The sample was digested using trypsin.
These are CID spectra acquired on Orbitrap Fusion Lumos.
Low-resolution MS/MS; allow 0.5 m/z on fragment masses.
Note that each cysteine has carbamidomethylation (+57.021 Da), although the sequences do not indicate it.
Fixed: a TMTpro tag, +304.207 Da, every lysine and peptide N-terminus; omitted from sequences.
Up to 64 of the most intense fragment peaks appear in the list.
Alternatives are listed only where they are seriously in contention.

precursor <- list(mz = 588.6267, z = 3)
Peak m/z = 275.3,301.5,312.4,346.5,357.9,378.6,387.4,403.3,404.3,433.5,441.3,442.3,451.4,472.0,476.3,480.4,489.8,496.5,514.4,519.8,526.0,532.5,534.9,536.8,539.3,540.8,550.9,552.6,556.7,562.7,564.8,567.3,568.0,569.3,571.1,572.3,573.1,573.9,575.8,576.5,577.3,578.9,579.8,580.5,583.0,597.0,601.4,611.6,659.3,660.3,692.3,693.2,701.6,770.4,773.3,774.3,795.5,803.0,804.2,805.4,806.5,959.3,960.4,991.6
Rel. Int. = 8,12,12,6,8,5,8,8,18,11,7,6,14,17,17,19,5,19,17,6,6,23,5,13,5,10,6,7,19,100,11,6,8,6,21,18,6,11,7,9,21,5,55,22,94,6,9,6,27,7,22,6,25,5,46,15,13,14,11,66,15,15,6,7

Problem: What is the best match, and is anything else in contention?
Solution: QVCLWNSMEHR
Posterior probability: 99%

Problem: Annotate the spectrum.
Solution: b(4) (805.4), y(6) (773.3), y(5) (659.3), b(3) (692.3), y(7)²⁺ (480.4), b(5)²⁺ (496.5), b(2)-H2O (514.4), y(6) isotope (774.3), b(4) isotope (806.5), y(7) (959.3), y(8)²⁺ (536.8), b(10)²⁺ (795.5), y(6)²⁺ (387.4), y(5) isotope (660.3), b(5) (991.6), y(3) (441.3), b(7)²⁺ (597.0), y(7) isotope (960.4), b(3) isotope (693.2)

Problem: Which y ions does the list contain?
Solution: y3, y5, y6, y7 and y8.